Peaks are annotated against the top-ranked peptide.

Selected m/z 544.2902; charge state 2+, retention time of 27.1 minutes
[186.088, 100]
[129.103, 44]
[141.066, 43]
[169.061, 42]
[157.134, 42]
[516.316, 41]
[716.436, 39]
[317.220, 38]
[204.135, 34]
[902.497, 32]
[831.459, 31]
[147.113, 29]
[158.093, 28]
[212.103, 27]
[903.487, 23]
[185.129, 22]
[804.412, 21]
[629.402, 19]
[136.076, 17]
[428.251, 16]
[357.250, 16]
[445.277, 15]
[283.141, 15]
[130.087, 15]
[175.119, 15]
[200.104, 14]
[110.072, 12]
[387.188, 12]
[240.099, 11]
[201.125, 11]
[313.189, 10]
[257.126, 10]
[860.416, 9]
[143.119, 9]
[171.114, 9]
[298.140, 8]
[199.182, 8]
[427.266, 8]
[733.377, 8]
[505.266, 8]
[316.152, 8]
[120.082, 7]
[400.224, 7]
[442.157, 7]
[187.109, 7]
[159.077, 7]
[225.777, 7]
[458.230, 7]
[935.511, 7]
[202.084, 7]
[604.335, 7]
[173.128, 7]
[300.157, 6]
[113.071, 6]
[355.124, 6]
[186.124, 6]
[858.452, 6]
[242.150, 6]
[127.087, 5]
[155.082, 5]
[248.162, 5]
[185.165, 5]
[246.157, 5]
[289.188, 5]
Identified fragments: {"b2": 186.088, "y1-H2O": 129.103, "b2-NH3": 169.061, "int(LA-CO)": 157.134, "y5": 516.316, "y7": 716.436, "y3": 317.220, "y2": 204.135, "y9": 902.497, "y8": 831.459, "y1": 147.113, "a2": 158.093, "int(LA)": 185.129, "y6": 629.402, "y4-NH3": 428.251, "y4": 445.277, "y1-NH3": 130.087, "int(AQ)": 200.104, "int(AN(deam)SL)": 387.188, "b3-NH3": 240.099, "int(SL)": 201.125, "int(LAQ)": 313.189, "b3": 257.126, "int(LG-CO)": 143.119, "int(LG)": 171.114, "int(N(deam)SL-H2O)": 298.140, "y4-H2O": 427.266, "int(N(deam)SL)": 316.152, "int(SLAQ)": 400.224, "b5-NH3": 442.157, "y2-NH3": 187.109, "int(SL-CO)": 173.128, "b4-NH3": 355.124, "y2-H2O": 186.124, "int(QL)": 242.150}
Peptide call: ANAN(deam)SLAQLGK 99%
Theoretical neutral mass: 1086.5669 Da | Share of listed intensity explained: 70% | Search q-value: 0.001 | Observed mass: 1086.566 Da | Order taken from the database: A1-N2

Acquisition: Proteolytic enzyme: trypsin. Fragmented using HCD.